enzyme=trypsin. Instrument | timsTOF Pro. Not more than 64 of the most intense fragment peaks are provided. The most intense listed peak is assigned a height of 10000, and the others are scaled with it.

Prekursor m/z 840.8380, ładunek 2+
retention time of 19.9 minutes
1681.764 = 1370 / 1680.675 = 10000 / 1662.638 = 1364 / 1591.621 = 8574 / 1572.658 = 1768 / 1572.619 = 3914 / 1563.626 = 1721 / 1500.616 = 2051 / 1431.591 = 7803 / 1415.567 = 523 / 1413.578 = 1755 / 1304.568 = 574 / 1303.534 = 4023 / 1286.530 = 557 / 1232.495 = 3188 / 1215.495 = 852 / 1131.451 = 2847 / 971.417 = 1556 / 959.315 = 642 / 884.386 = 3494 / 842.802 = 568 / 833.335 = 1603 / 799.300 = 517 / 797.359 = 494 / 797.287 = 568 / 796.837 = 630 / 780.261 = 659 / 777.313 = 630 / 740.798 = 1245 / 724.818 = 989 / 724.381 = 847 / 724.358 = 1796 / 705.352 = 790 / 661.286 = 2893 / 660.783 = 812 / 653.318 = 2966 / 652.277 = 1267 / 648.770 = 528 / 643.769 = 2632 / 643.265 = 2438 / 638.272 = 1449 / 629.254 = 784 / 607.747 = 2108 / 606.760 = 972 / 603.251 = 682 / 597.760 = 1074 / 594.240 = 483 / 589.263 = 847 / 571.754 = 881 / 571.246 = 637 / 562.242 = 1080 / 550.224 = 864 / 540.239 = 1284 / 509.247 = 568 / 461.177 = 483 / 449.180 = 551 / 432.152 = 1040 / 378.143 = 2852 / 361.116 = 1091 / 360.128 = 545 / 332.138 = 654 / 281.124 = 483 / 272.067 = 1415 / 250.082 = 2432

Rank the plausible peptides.
TTEAHLAC[+57.0215]SC[+57.0215]TAQC[+57.0215]A
Reliability: 0.99
Could also be: none

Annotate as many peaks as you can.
{"250.08": "y2", "361.12": "y3-NH3", "378.14": "y3", "432.15": "y4-NH3", "449.18": "y4", "461.18": "internal C[+57.0215]TAQ", "540.24": "b5", "550.22": "y5", "607.75": "b11-H2O++", "643.27": "b12-H2O++", "643.77": "b12-H2O++ iso1", "652.28": "b12++", "653.32": "b6", "724.36": "b7", "780.26": "y7-NH3", "797.29": "y7", "884.39": "b8", "971.42": "b9", "1131.45": "b10", "1232.50": "b11", "1303.53": "b12", "1413.58": "b13-H2O", "1431.59": "b13", "1563.63": "a14", "1591.62": "b14", "1680.68": "precursor"}